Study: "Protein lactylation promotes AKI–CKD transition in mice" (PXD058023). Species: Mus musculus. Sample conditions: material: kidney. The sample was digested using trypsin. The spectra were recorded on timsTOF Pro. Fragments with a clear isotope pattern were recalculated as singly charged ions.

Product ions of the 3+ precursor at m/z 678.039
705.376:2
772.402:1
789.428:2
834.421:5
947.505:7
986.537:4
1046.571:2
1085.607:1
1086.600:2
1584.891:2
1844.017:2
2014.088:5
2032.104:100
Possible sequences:
1) STMKPVQK(+86.04)VLEDSDLKK (0.40)
Measured neutral mass: 2031.095 Da
Assignments:
705.376:2 y6
772.402:1 b7
789.428:2 none
834.421:5 y7
947.505:7 y8
986.537:4 b8
1046.571:2 y9
1085.607:1 b9
1086.600:2 none
1584.891:2 y13
1844.017:2 y15
2014.088:5 none
2032.104:100 parent